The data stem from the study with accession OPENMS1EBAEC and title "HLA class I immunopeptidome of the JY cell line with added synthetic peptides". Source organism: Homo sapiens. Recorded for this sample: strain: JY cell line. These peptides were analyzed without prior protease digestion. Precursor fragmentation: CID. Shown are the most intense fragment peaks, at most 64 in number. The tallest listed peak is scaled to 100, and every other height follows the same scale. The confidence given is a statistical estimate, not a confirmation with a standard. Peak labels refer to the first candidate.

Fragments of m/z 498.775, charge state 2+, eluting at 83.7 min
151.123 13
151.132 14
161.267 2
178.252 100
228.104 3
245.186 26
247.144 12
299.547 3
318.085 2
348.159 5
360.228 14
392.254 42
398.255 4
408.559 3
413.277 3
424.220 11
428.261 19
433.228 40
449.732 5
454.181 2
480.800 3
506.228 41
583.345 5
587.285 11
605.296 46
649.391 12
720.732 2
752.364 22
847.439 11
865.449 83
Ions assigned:
* 245.186 = y2
* 392.254 = y3
* 649.391 = y6
* 348.159 = b3
* 506.228 = b5
* 605.296 = b6
* 752.364 = b7
* 865.449 = b8
* 587.285 = b6-H2O
* 847.439 = b8-H2O
* 247.144 = VF internal
* 360.228 = VFL internal
Proposed peptide: SLM(+15.99)GTVFLL (confidence 99%)
Modifications: oxidation on M3 | Molecular formula: C46H77N9O13S | Monoisotopic mass: 995.5362 Da | Bond coverage: 5 of 8 | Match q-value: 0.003 | Protein: Sphingomyelin synthase-related protein 1 (SAMD8, Q96LT4) | Protein positions: 234-242